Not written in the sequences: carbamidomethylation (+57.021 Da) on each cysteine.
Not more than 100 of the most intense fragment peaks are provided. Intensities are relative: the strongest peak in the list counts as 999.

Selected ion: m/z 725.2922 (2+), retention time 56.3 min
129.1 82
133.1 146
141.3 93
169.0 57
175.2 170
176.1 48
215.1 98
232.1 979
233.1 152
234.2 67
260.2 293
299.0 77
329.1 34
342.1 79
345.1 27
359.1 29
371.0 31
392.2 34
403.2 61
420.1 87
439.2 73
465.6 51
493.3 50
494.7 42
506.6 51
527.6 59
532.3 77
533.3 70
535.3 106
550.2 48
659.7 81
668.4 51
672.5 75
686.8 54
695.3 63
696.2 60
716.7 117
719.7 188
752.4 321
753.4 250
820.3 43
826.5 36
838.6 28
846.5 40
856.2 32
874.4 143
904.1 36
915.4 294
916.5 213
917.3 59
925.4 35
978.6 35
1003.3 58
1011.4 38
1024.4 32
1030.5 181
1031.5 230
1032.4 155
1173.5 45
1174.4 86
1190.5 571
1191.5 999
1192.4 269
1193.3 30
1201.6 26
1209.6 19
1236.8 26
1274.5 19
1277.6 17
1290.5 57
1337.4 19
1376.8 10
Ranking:
1) CVCDYGYELDR (confident, 99%)
Precursor error: -0.1 ppm | Share of listed intensity explained: 43% | Bond coverage: 7 of 10 | Order taken from the database: C1-V2, E8-D10
Peak annotations:
m/z 232.1: a2
m/z 1190.5: y9
m/z 752.4: y6
m/z 915.4: y7
m/z 260.2: b2
m/z 916.5: y7 isotope
m/z 1030.5: y8
m/z 175.2: y1
m/z 133.1: a1
m/z 535.3: b4
m/z 420.1: b3
m/z 532.3: y4
m/z 695.3: y5
m/z 1173.5: y9-NH3
m/z 392.2: a3

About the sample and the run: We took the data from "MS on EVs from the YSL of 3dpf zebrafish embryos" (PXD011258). Sample origin: Danio rerio. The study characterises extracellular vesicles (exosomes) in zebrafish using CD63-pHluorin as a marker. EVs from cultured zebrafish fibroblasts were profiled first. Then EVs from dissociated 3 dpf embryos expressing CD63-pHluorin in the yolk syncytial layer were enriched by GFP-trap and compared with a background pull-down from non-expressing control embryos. Cleavage enzyme: trypsin. Instrument: LTQ Orbitrap (fragmentation by HCD). Fragment tolerance: 0.5 m/z.